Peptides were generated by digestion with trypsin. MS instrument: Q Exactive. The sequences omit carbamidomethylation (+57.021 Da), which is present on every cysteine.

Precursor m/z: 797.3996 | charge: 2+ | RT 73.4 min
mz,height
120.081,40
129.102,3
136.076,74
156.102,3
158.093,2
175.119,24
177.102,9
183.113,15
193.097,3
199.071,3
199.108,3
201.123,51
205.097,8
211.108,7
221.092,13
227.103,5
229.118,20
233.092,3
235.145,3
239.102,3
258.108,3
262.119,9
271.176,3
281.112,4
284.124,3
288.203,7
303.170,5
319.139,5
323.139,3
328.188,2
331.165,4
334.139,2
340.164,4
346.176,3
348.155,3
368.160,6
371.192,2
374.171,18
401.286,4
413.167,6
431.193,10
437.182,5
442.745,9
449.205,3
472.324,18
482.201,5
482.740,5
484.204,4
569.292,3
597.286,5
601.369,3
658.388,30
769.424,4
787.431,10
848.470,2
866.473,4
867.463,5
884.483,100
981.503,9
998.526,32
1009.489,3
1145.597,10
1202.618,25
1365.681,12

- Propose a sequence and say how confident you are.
  EVYGFNPEGEALLR (0.99)

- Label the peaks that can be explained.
  175.119: y1
288.203: y2
401.286: y3
472.324: y4
601.369: y5
658.388: y6
787.431: y7
884.483: y8
442.745: y8++
998.526: y9
1145.597: y10
1202.618: y11
1365.681: y12
229.118: b2
449.205: b4
158.093: y1-NH3
271.176: y2-NH3
769.424: y7-H2O
866.473: y8-H2O
867.463: y8-NH3
981.503: y9-NH3
211.108: b2-H2O
374.171: b3-H2O
431.193: b4-H2O
201.123: a2
177.102: int GF-CO
193.097: int YG-CO
199.108: int PE-CO
205.097: int GF
221.092: int YG
227.103: int PE
258.108: int GEA
262.119: int FN
284.124: int PEG
319.139: int GFN
368.160: int YGF
371.192: int GEAL
413.167: int PEGE
482.201: int YGFN
484.204: int PEGEA
597.286: int PEGEAL
120.081: imm(F)
136.076: imm(Y)

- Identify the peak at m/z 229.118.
  The peak at m/z 229.118 is assigned to b2, which represents the first 2 residues (EV), charge 1+.

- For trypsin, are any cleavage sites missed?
  No missed cleavages.

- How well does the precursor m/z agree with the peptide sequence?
  A theoretical m/z of 797.3990 puts the error at +0.7 ppm.

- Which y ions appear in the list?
  y1, y2, y3, y4, y5, y6, y7, y8, y9, y10, y11 and y12.